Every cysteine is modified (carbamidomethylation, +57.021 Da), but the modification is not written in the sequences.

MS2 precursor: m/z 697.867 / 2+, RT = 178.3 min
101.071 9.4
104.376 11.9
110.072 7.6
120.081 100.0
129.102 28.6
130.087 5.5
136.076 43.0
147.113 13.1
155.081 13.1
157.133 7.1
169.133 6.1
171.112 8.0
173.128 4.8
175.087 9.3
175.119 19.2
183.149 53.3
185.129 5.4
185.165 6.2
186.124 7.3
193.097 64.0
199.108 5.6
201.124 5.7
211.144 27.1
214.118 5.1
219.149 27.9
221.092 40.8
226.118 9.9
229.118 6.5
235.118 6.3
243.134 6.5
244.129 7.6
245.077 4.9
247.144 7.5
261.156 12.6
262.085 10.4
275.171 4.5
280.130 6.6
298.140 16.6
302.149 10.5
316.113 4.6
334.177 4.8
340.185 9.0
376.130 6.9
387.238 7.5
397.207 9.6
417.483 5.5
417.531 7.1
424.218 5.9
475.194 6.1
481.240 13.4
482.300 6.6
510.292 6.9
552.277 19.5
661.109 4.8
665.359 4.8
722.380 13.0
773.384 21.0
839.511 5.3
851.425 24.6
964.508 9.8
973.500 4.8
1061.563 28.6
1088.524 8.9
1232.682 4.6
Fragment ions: 147.113 = y1 +K, 261.156 = y2 +N, 424.218 = y3 +Y, 481.240 = y4 +G, 552.277 = y5 +A, 665.359 = y6 +I, 722.380 = y7 +G, 851.425 = y8 +E, 964.508 = y9 +I, 1061.563 = y10 +P, 221.092 = b2 +GY, 334.177 = b3 +L, 129.102 = y1-H2O, 130.087 = y1-NH3, 244.129 = y2-NH3, 193.097 = a2, 340.185 = int PIE, 397.207 = int PIEG, 510.292 = int PIEGI, 136.076 = imm Y
First choice: GYLPIEGIAGYNK
Probability correct: 99%
Modified residues: none
Molecular formula: C65H99N15O19
Monoisotopic mass: 1393.7242 Da
Protein match: Aminotransferase (L490_2057, A0ABR4R9V7)
Protein's organism: Bordetella bronchiseptica
Stretches of unproven order: G1-Y2

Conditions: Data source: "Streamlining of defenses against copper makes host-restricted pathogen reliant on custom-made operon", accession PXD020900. Organism of origin: Bordetella bronchiseptica. enzyme=trypsin. Run on Q Exactive.